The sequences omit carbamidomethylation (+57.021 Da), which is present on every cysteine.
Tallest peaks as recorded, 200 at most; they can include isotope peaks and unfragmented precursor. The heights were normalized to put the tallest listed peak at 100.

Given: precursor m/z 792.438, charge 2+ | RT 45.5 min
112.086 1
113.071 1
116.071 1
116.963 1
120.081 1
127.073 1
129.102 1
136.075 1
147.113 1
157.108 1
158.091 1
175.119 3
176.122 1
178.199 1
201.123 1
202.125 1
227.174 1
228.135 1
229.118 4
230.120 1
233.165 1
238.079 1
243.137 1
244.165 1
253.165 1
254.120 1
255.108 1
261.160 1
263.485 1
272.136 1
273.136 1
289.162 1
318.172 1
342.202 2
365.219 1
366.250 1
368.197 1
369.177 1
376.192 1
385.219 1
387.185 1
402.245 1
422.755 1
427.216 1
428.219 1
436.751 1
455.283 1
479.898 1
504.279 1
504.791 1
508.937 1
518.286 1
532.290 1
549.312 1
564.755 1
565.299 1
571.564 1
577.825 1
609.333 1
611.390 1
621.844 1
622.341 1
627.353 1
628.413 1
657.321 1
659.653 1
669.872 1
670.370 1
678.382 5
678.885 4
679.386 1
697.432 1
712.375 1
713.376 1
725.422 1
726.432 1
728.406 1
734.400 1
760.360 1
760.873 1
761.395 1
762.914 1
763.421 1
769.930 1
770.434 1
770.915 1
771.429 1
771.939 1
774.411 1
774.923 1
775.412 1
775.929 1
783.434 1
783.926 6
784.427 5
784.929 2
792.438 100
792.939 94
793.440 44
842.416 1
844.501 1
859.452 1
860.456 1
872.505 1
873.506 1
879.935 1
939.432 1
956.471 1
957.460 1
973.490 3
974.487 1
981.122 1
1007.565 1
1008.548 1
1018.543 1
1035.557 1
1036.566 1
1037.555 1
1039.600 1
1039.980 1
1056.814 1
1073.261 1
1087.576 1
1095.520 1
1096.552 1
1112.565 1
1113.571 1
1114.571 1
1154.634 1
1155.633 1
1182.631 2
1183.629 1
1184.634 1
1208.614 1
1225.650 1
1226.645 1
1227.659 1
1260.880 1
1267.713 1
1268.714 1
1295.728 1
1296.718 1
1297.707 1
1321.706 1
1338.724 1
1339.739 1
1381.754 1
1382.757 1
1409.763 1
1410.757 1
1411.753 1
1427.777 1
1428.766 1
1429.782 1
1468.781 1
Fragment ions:
175.119: y1
289.162: y2
402.245: y3
549.312: y4
712.375: y5
859.452: y6
973.490: y7
565.299: y8++
621.844: y9++
678.382: y10++
229.118: b2
342.202: b3
455.283: b4
611.390: b5
725.422: b6
872.505: b7
436.751: b7++
1035.557: b8
518.286: b8++
1182.631: b9
1295.728: b10
1409.763: b11
157.108: y1-H2O
158.091: y1-NH3
272.136: y2-NH3
385.219: y3-NH3
532.290: y4-NH3
842.416: y6-NH3
956.471: y7-NH3
1112.565: y8-NH3
1225.650: y9-NH3
1338.724: y10-NH3
669.872: y10-NH3++
734.400: y11-NH3++
1018.543: b8-NH3
201.123: a2
697.432: a6
844.501: a7
1007.565: a8
1154.634: a9
1267.713: a10
1381.754: a11
783.434: parent-H2O++
783.926: parent-NH3++
792.438: parent++
227.174: IL internal
228.135: IN internal
233.165: FI-CO internal
261.160: FI internal
112.086: R-NH3 immonium
120.081: F immonium
136.075: Y immonium
176.122: y1 isotope
202.125: a2 isotope
230.120: b2 isotope
273.136: y2-NH3 isotope
622.341: y9++ isotope
670.370: y10-NH3++ isotope
678.885: y10++ isotope
679.386: y10++ 2nd isotope
713.376: y5 isotope
784.427: parent-NH3++ isotope
784.929: parent-NH3++ 2nd isotope
792.939: parent++ isotope
793.440: parent++ 2nd isotope
860.456: y6 isotope
873.506: b7 isotope
974.487: y7 isotope
1036.566: b8 isotope
1113.571: y8-NH3 isotope
1114.571: y8-NH3 2nd isotope
1155.633: a9 isotope
1183.629: b9 isotope
1184.634: b9 2nd isotope
1226.645: y9-NH3 isotope
1268.714: a10 isotope
1339.739: y10-NH3 isotope
1382.757: a11 isotope
1410.757: b11 isotope
1411.753: b11 2nd isotope
Proposed peptides:
  VEILRNFYFINR - 99%
Modified residues: none; Theoretical neutral mass: 1582.8620 Da; Cleavages seen: 10 of 11; Stretches of unproven order: V1-E2

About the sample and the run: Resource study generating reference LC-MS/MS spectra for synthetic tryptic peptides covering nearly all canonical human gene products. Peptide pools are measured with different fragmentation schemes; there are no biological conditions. Experimental condition: run type: standard. Fragmented using HCD. The peptides are synthetic standards.